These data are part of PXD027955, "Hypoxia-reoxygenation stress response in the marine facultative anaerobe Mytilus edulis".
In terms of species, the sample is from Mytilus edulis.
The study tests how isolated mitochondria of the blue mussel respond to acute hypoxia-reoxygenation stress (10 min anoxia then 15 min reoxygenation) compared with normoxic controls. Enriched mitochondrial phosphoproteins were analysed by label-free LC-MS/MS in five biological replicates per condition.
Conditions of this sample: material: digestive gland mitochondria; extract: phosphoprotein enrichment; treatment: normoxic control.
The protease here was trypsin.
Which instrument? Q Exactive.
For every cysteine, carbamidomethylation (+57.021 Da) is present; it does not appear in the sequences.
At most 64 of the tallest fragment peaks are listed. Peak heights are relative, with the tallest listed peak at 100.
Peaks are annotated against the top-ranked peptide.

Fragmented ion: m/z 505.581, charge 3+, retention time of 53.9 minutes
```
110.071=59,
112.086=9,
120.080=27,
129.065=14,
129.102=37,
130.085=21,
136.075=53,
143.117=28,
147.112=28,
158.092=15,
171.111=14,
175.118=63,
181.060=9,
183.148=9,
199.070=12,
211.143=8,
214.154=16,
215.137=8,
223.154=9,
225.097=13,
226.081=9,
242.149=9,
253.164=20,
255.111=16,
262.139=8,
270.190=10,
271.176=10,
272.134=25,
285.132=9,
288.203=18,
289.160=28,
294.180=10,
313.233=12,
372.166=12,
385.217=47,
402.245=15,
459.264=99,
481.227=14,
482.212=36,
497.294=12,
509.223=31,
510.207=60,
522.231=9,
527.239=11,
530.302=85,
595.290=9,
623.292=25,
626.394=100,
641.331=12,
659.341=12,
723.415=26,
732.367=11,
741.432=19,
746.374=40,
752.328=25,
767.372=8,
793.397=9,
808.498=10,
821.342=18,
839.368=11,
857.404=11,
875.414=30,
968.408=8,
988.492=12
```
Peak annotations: 175.118 is y1 +R, 289.160 is y2 +N, 402.245 is y3 +I, 459.264 is y4 +G, 530.302 is y5 +A, 659.341 is y6 +E, 746.374 is y7 +S, 875.414 is y8 +E, 988.492 is y9 +I, 527.239 is b4, 158.092 is y1-NH3, 272.134 is y2-NH3, 385.217 is y3-NH3, 641.331 is y6-H2O, 857.404 is y8-H2O, 225.097 is b2-H2O, 226.081 is b2-NH3, 372.166 is b3-H2O, 509.223 is b4-H2O, 510.207 is b4-NH3, 255.111 is b4-H2O++, 623.292 is b5-NH3, 752.328 is b6-NH3, 839.368 is b7-NH3, 968.408 is b8-NH3, 129.065 is int. AG, 143.117 is int. GI-CO, 171.111 is int. GI, 242.149 is int. AGI, 285.132 is int. FH, 110.071 is immonium H, 112.086 is immonium R-NH3, 120.080 is immonium F
Hits:
* QNFHIESEAGINR	99%
Chemical formula: C64H99N21O22; Share of listed intensity explained: 60%; Bond coverage: 9 of 12; Order not shown by the fragments: Q1-H4